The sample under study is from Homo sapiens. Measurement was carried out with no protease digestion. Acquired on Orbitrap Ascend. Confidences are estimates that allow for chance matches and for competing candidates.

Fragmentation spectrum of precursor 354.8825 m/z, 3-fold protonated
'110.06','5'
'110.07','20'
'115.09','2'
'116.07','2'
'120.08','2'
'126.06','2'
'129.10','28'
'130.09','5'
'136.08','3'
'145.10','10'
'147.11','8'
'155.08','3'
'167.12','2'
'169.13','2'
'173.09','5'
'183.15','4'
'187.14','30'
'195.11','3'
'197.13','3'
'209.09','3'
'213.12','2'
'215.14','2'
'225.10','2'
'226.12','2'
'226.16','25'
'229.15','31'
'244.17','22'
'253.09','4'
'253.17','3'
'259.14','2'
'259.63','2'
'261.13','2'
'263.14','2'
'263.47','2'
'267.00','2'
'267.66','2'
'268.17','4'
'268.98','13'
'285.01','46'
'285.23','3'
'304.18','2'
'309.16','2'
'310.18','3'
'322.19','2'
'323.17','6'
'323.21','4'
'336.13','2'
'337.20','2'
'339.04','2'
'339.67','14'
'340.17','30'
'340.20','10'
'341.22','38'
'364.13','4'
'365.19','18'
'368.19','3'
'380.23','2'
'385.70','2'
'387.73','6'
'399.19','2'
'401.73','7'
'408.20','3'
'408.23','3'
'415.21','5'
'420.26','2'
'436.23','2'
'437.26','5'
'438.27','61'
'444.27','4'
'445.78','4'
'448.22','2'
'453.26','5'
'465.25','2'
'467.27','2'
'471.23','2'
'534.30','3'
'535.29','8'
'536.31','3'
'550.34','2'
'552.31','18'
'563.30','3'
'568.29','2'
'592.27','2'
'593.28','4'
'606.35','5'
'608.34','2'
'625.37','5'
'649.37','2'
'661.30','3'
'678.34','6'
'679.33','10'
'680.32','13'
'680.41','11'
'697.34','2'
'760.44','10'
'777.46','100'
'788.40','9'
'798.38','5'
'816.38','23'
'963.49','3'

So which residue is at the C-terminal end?
K = lysine.

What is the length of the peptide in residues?
10 amino acid residues.

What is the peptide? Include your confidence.
ATLPKNPPPK
Confidence in the match: 99%

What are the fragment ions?
129.10 [y(1)-H2O+]; 130.09 [y(1)-NH3+]; 145.10 [a(2)+]; 147.11 [y(1)+]; 155.08 [b(2)-H2O+]; 173.09 [b(2)+]; 226.16 [y(2)-H2O+]; 244.17 [y(2)+]; 268.17 [b(3)-H2O+]; 304.18 [b(6)-H2O++]; 309.16 [NPP internal]; 323.21 [y(3)-H2O+]; 340.20 [PKN internal]; 341.22 [y(3)+]; 401.73 [b(8)-NH3++]; 420.26 [y(4)-H2O+]; 438.27 [y(4)+]; 445.78 [y(8)++]; 534.30 [PKNPP internal]; 535.29 [y(5)-NH3+]; 552.31 [y(5)+]; 608.34 [b(6)-NH3+]; 625.37 [b(6)+]; 680.41 [y(6)+]; 760.44 [y(7)-NH3+]; 777.46 [y(7)+]

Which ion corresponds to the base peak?
mz=777.46; ion=y(7)+; description=the last 7 residues (PKNPPPK), charge 1+

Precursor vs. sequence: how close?
Error +2.2 ppm vs. calculated m/z 354.8817.

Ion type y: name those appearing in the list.
y1, y2, y3, y4, y5, y6, y7 and y8.